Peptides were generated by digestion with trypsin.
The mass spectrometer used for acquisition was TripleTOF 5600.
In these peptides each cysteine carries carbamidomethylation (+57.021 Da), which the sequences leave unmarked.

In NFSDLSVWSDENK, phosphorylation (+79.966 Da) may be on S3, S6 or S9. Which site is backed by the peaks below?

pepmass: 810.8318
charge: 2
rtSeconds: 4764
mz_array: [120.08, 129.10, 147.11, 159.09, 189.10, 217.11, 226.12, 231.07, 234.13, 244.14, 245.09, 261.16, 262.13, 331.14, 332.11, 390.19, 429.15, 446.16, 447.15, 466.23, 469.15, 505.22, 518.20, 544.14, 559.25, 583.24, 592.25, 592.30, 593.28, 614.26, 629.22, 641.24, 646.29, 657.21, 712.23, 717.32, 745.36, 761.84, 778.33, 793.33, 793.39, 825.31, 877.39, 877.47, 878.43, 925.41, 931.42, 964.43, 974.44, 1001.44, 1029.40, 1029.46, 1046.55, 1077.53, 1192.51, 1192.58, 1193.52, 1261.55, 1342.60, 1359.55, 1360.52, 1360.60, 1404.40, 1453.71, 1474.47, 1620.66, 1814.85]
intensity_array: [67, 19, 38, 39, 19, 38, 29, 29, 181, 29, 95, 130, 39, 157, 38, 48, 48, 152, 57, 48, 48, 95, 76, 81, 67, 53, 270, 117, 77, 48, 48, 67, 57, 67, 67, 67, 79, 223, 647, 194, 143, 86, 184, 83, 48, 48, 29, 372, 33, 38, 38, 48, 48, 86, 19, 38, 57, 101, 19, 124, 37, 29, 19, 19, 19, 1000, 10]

S3, not S6, is consistent with b4 at 544.14, y8 at 964.43 and y9 at 1077.53. y5 at 592.25, y6 at 778.33 and y8 at 964.43 will fit S3 but will not fit S9. The site of modification is S3; the peptide is NFS(+79.97)DLSVWSDENK.

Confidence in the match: 99%
Fragment annotation: 120.08 (imm F), 129.10 (y1-H2O), 147.11 (y1), 234.13 (a2), 245.09 (b2-NH3), 261.16 (y2), 331.14 (b3-H3PO4), 390.19 (y3), 446.16 (b4-H3PO4), 505.22 (y4), 544.14 (b4), 559.25 (b5-H3PO4), 592.25 (y5), 646.29 (b6-H3PO4), 745.36 (b7-H3PO4), 761.84 (p-H3PO4(2+)), 778.33 (y6), 825.31 (b7-H2O), 931.42 (b8-H3PO4), 964.43 (y8), 1029.40 (b8), 1077.53 (y9), 1261.55 (y11-H3PO4), 1359.55 (y11), 1360.52 (b11), 1620.66 (p)